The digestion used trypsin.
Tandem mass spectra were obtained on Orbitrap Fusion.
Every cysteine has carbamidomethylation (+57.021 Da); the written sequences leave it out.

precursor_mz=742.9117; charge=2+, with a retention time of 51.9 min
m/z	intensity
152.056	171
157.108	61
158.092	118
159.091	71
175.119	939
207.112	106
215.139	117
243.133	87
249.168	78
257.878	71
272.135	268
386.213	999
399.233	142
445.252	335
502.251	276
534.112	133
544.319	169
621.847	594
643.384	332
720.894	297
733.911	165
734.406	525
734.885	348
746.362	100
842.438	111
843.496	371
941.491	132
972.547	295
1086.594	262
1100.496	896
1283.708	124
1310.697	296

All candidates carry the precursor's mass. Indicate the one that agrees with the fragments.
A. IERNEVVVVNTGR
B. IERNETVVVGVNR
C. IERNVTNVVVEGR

Option B: IERNETVVVGVNR. Matched b and y ions per candidate: 8 for A, 13 for B and 7 for C.

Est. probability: 0.99
Labelled peaks: 175.119: y1; 445.252: y4; 544.319: y5; 643.384: y6; 843.496: y8; 972.547: y9; 1086.594: y10; 621.847: y11++; 243.133: b2; 399.233: b3; 842.438: b7; 941.491: b8; 1310.697: b12; 157.108: y1-H2O; 158.092: y1-NH3; 272.135: y2-NH3; 215.139: a2; 733.911: p-H2O++; 734.406: p-NH3++